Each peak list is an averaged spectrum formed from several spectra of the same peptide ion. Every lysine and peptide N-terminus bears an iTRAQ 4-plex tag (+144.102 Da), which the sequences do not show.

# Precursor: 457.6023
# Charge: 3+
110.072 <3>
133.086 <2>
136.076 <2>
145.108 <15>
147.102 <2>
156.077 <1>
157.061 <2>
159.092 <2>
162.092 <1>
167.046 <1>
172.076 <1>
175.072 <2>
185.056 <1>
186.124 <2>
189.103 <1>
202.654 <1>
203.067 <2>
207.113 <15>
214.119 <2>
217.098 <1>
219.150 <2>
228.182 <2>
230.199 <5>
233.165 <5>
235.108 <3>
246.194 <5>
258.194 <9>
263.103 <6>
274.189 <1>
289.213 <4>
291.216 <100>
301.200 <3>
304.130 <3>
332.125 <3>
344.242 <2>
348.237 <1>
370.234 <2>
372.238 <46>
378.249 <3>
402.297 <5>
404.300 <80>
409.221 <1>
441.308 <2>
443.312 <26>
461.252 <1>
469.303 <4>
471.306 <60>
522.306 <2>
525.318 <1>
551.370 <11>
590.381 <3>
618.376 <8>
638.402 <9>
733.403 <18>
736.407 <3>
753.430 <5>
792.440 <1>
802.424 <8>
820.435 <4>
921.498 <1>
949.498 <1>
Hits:
- INVFDSFLK, 99%
PTMs: only the fixed ones
Molecular formula: C60[13C]6H103N13[15N]2O16
Bond coverage: 8 of 8
Fragment ions: 145.108 -> cleaved tag | 175.072 -> internal-DS-CO | 185.056 -> internal-DS-H2O | 186.124 -> internal-NV-CO | 202.654 -> y2^2 | 203.067 -> internal-DS | 207.113 -> internal-SF-CO | 214.119 -> internal-NV | 217.098 -> internal-SF-H2O | 230.199 -> a1 | 235.108 -> internal-SF | 258.194 -> b1 | 263.103 -> internal-FD | 274.189 -> y1-NH3 | 291.216 -> y1 | 344.242 -> a2 | 372.238 -> b2 | 404.300 -> y2 | 443.312 -> a3 | 471.306 -> b3 | 551.370 -> y3 | 590.381 -> a4 | 618.376 -> b4 | 638.402 -> y4 | 733.403 -> b5 | 736.407 -> y5-NH3 | 753.430 -> y5 | 792.440 -> a6 | 802.424 -> b6-H2O | 820.435 -> b6 | 949.498 -> b7-H2O

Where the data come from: Sample source (organism): Plasmodium falciparum. Fragmentation = HCD.